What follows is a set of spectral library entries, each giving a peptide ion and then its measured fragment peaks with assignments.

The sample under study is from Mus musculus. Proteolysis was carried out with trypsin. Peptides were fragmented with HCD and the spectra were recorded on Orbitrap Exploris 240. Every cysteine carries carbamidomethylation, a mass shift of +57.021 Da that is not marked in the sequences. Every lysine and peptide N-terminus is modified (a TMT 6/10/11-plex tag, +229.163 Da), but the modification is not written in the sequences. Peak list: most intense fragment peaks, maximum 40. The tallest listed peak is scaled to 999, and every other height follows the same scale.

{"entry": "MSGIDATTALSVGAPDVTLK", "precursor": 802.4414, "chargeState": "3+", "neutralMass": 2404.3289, "mzs": [110.070, 120.079, 136.074, 167.079, 185.089, 213.084, 230.166, 248.177, 312.151, 367.186, 376.270, 395.187, 402.704, 444.222, 453.226, 472.733, 485.739, 489.352, 494.745, 505.256, 530.263, 590.398, 618.339, 689.465, 703.424, 733.363, 804.398, 804.489, 887.432, 901.540, 905.444, 972.578, 988.479, 1006.489, 1029.597, 1059.516, 1077.524, 1190.610, 1215.698, 1259.628], "intensities": [105, 154, 130, 119, 182, 344, 327, 90, 113, 117, 567, 70, 185, 202, 123, 86, 966, 353, 455, 170, 278, 506, 280, 389, 72, 999, 490, 180, 226, 948, 302, 113, 173, 192, 366, 138, 291, 74, 81, 134], "assignment": ["", "", "", "", "int. PD-CO", "int. PD", "whole tag", "", "int. PDV", "", "y1+", "", "", "", "", "", "", "y2+", "", "b3+", "", "y3+", "b4+", "y4+", "", "b5+", "b6+", "y5+", "b7-H2O+", "y6+", "b7+", "y7+", "b8-H2O+", "b8+", "y8+", "b9-H2O+", "b9+", "b10+", "y10+", "b11-H2O+"]}
ID confidence: very strong, 99%

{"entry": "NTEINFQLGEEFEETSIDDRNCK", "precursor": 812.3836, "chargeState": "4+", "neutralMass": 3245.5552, "mzs": [120.079, 165.100, 187.068, 230.166, 234.120, 249.119, 259.088, 262.115, 276.130, 277.114, 316.109, 376.270, 403.723, 445.254, 461.235, 474.746, 546.300, 574.295, 618.804, 650.341, 659.383, 669.327, 687.376, 724.841, 733.847, 773.423, 798.367, 801.417, 806.437, 871.900, 920.489, 921.460, 927.414, 936.420, 948.483, 1019.461, 1020.450, 1029.451, 1076.539, 1085.992], "intensities": [826, 64, 128, 138, 53, 47, 60, 53, 109, 59, 72, 56, 179, 83, 253, 100, 87, 692, 104, 60, 66, 164, 477, 50, 177, 75, 192, 999, 59, 271, 83, 79, 50, 145, 241, 50, 76, 356, 218, 125], "assignment": ["immonium F", "", "int. GE", "whole tag", "int. NF-CO", "int. EF-CO", "int. EE", "int. NF", "int. FQ", "int. EF", "int. GEE", "y1+", "y4++", "b2+", "y5++", "", "a3+", "b3+", "y8++", "y3+", "a4+", "y9++", "b4+", "y10-H2O++", "y10++", "a5+", "y11++", "b5+", "y4+", "y12++", "a6+", "y5+", "y13-H2O++", "y13++", "b6+", "y6-NH3+", "y15-H2O++", "y15++", "b7+", "y16++"]}
ID confidence: very strong, 99%

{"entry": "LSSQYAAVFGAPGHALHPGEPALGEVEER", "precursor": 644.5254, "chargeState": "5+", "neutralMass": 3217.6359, "mzs": [110.070, 120.079, 136.074, 143.116, 155.079, 169.094, 175.116, 205.094, 235.104, 248.177, 284.119, 304.157, 363.172, 382.207, 433.197, 476.254, 502.756, 532.258, 547.810, 585.315, 613.310, 617.372, 633.826, 662.853, 718.323, 736.385, 741.365, 786.909, 808.429, 831.406, 879.464, 888.431, 896.421, 902.442, 947.957, 950.497, 999.493, 1185.553, 1282.604, 1419.661], "intensities": [228, 580, 770, 185, 127, 131, 197, 220, 127, 999, 196, 319, 169, 123, 141, 236, 162, 222, 173, 181, 432, 140, 137, 193, 690, 142, 131, 178, 149, 304, 131, 134, 140, 160, 199, 212, 626, 139, 751, 146], "assignment": ["immonium H", "immonium F", "immonium Y", "", "int. PG", "int. AP", "y1+", "int. FG", "int. YA", "", "int. PGE", "y2+", "int. APGH", "", "y3+", "int. PGHAL", "", "y4+", "", "", "int. PGHALH", "", "", "", "y6+", "", "", "", "b5+", "y7+", "b6+", "", "", "y8+", "y18++", "b7+", "y9+", "y11+", "y12+", "y13+"]}
ID confidence: very strong, 99%